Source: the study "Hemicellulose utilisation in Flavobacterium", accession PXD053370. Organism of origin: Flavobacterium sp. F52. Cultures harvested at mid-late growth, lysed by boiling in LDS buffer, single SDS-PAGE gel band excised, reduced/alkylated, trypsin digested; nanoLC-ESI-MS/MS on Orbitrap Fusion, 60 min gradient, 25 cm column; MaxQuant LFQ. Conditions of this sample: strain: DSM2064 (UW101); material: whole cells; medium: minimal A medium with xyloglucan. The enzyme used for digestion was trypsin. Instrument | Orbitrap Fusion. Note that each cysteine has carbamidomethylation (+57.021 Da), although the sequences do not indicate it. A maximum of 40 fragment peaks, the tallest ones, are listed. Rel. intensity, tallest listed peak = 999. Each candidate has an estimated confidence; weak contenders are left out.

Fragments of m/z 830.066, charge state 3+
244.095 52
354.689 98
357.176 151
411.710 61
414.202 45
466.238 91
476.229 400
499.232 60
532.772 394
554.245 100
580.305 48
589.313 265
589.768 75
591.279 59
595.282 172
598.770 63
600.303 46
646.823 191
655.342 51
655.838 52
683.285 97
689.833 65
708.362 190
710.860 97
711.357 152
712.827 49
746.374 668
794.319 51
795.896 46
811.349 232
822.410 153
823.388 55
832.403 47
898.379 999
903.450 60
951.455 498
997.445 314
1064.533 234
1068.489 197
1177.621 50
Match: HSLQELNELLDQAVSQEDYEK
Estimated confidence: 99%
Modifications: none; Formula: C106H166N28O41; Calculated mass: 2487.1765 Da; Backbone bonds with an ion: 14 of 20; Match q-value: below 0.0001
Ion assignments: 244.095 = int NE, 354.689 = b6^2+, 357.176 = int ELN, 411.710 = b7^2+, 466.238 = b4, 476.229 = b8^2+, 499.232 = y8^2+, 532.772 = b9^2+, 554.245 = y4, 580.305 = b10-H2O^2+, 589.313 = b10^2+, 589.768 = y10-H2O^2+, 595.282 = b5, 598.770 = y10^2+, 646.823 = b11^2+, 683.285 = y5, 708.362 = b6, 710.860 = b12^2+, 711.357 = b12^2+ isotope, 712.827 = y12^2+, 746.374 = b13^2+, 794.319 = y6-NH3, 795.896 = b14^2+, 811.349 = y6, 822.410 = b7, 898.379 = y7, 903.450 = b16^2+, 951.455 = b8, 997.445 = y8, 1064.533 = b9, 1068.489 = y9, 1177.621 = b10